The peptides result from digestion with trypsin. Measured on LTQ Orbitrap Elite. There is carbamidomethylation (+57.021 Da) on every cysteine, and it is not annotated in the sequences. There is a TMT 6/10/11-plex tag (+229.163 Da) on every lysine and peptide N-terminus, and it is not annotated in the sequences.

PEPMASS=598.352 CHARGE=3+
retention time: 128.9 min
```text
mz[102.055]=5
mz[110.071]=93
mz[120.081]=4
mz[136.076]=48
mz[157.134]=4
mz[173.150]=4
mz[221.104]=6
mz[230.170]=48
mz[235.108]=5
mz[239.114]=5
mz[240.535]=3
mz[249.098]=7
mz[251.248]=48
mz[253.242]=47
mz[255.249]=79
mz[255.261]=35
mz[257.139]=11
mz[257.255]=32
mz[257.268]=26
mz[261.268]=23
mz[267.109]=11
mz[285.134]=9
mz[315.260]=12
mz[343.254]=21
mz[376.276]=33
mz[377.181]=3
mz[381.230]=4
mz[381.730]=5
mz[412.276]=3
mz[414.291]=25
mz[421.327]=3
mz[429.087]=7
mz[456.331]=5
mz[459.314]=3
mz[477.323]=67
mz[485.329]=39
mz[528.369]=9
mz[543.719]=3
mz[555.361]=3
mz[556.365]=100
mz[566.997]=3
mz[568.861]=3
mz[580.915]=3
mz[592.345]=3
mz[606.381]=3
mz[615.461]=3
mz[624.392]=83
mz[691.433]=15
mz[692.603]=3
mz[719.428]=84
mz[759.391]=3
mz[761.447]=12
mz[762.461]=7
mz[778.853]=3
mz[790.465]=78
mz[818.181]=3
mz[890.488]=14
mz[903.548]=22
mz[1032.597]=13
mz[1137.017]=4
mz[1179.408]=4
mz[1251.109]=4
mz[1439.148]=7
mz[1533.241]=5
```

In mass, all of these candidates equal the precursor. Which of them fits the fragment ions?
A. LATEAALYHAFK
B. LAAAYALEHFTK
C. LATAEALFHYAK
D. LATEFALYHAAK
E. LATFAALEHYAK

LAAAYALEHFTK (B).

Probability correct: 99%
Ions assigned: {"imm. E": 102.055, "imm. H": 110.071, "imm. F": 120.081, "imm. Y": 136.076, "cleaved tag": 230.170, "int AY": 235.108, "int EH-CO": 239.114, "int EH-H2O": 249.098, "int HF-CO": 257.139, "int EH": 267.109, "int HF": 285.134, "a1": 315.260, "b1": 343.254, "y1": 376.276, "int AAAY": 377.181, "y4++": 381.230, "b2": 414.291, "y2-H2O": 459.314, "y2": 477.323, "b3": 485.329, "a4": 528.369, "b4": 556.365, "parent-H2O+++": 592.345, "y3-H2O": 606.381, "y3": 624.392, "a5": 691.433, "b5": 719.428, "y4": 761.447, "b6": 790.465, "y5": 890.488, "b7": 903.548, "b8": 1032.597}